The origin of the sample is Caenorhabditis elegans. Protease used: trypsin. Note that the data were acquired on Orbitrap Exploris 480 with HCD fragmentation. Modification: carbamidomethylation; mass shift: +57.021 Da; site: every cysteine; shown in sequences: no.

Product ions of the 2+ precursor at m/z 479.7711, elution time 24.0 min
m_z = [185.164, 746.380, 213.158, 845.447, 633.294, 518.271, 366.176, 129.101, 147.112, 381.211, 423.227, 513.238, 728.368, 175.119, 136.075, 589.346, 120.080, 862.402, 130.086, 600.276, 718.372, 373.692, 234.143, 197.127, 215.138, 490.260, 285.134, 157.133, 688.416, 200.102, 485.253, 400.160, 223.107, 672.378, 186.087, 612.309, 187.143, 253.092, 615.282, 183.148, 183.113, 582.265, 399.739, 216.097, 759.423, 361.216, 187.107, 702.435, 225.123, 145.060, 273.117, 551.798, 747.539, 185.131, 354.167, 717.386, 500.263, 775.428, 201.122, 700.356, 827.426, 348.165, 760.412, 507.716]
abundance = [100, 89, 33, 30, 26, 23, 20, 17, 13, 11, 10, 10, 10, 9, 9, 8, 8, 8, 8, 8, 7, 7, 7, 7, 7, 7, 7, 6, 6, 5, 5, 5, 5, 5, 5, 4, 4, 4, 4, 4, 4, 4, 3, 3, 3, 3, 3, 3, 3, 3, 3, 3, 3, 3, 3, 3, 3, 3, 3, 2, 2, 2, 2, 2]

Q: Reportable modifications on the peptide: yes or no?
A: Modifications to report: none.

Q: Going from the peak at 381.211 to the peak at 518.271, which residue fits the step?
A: The spacing of 137.060 matches histidine (H), whose residue mass is 137.059.

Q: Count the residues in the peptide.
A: The peptide has 8 residues.

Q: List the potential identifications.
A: IVIDHFSK (almost certain, 99%)

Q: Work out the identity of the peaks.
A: 120.080 (immonium F), 129.101 (y1-18), 130.086 (y1-17), 147.112 (y1), 185.164 (a2), 213.158 (b2), 234.143 (y2), 253.092 (internal DH), 285.134 (internal HF), 366.176 (internal IDH), 373.692 (y6^2+), 381.211 (y3), 400.160 (internal DHF), 423.227 (y7^2+), 500.263 (y4-18), 518.271 (y4), 615.282 (y5-18), 633.294 (y5), 728.368 (y6-18), 746.380 (y6), 845.447 (y7)

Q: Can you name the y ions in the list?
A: y1, y2, y3, y4, y5, y6 and y7.

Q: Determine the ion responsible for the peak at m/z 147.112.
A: m/z 147.112 represents y1, namely the last residue (K), charge 1+.

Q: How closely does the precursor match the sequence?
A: The computed m/z is 479.7715; the error is therefore -0.8 ppm.